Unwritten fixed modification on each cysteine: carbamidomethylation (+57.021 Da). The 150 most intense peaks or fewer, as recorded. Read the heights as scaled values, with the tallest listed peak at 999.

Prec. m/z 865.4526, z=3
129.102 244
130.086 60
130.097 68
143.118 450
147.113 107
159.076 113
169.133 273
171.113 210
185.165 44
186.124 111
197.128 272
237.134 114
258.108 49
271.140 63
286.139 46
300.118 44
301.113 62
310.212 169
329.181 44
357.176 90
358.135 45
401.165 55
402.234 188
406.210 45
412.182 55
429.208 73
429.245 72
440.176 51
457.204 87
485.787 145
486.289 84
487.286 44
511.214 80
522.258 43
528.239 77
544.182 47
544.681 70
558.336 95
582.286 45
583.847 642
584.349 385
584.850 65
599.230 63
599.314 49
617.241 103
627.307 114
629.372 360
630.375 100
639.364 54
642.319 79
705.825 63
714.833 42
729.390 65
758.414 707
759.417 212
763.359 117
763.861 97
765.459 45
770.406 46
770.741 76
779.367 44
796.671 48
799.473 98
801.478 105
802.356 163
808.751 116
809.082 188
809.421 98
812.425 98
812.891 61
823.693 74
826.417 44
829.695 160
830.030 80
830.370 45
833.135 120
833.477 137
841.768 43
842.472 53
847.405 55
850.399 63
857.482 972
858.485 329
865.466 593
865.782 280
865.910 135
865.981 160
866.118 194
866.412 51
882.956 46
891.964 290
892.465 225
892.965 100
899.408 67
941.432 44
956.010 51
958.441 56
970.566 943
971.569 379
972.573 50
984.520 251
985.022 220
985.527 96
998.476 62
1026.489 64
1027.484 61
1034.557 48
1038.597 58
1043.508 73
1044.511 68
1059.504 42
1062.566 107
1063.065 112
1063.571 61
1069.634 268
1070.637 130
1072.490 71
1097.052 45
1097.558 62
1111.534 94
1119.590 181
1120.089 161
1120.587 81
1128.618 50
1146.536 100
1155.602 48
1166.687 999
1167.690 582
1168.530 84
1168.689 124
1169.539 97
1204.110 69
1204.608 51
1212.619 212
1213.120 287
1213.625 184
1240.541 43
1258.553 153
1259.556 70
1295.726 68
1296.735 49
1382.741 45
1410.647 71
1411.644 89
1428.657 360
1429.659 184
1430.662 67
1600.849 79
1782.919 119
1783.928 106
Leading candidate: AVN[Deamidated]ANGVGKPSDTSEPVLVEARPGTK
P(correct): 98%
Formula: C110H184N32O40 | Monoisotopic mass: 2593.3348 Da | Mass error: +0.5 ppm | Matched intensity: 75% | Cleavages seen: 20 of 25 | Source protein: Myomesin-2 (MYOM2, P54296) | Measured neutral mass: 2593.336 Da
Explained peaks:
  129.102 y1-H2O+
  130.086 y1-NH3+
  143.118 a2+
  147.113 y1+
  159.076 int. GT
  169.133 int. PV-CO
  171.113 b2+
  186.124 int. GK
  197.128 int. PV
  271.140 int. NGV
  286.139 b3+
  300.118 int. PSD
  301.113 int. N[Deamidated]AN
  310.212 int. PVL
  329.181 a4+
  357.176 b4+
  358.135 int. N[Deamidated]ANG
  401.165 int. PSDT
  402.234 y4+
  429.245 y8++
  485.787 y9++
  486.289 y9++ iso1
  511.214 b6-NH3+
  528.239 b6+
  558.336 y5+
  583.847 y11++
  584.349 y11++ iso1
  584.850 y11++ iso2
  599.314 a7+
  617.241 int. PSDTSE
  627.307 b7+
  629.372 y6+
  630.375 y6+ iso1
  639.364 y12-H2O++
  705.825 b15-H2O++
  714.833 b15++
  758.414 y7+
  759.417 y7+ iso1
  763.359 b16++
  763.861 b16++ iso1
  770.406 y23+++
  770.741 y23+++ iso1
  808.751 y24+++
  809.082 y24+++ iso1
  809.421 y24+++ iso2
  812.425 b9+
  812.891 b17++
  841.768 y25+++
  857.482 y8+
  858.485 y8+ iso1
  882.956 y17-H2O++
  891.964 y17++
  892.465 y17++ iso1
  892.965 y17++ iso2
  956.010 y18++
  970.566 y9+
  971.569 y9+ iso1
  972.573 y9+ iso2
  984.520 y19++
  985.022 y19++ iso1
  985.527 y19++ iso2
  1062.566 y21++
  1063.065 y21++ iso1
  1063.571 y21++ iso2
  1069.634 y10+
  1070.637 y10+ iso1
  1097.052 b22++
  1097.558 b22++ iso1
  1111.534 b12+
  1119.590 y22++
  1120.089 y22++ iso1
  1120.587 y22++ iso2
  1166.687 y11+
  1167.690 y11+ iso1
  1168.689 y11+ iso2
  1204.110 y24-NH3++
  1204.608 y24-NH3++ iso1
  1212.619 y24++
  1213.120 y24++ iso1
  1213.625 y24++ iso2
  1295.726 y12+
  1296.735 y12+ iso1
  1410.647 b15-H2O+
  1411.644 b15-H2O+ iso1
  1428.657 b15+
  1429.659 b15+ iso1
  1430.662 b15+ iso2
  1782.919 y17+
  1783.928 y17+ iso1

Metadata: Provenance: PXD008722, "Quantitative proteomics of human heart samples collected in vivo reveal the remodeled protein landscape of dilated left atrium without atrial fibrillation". Biological source: Homo sapiens. Sample details: material: right atrium biopsy; clinical group: mitral valve regurgitation; fraction: 12. Peptides were produced with trypsin as the protease. Instrument used: Q Exactive. Fragmentation used: HCD.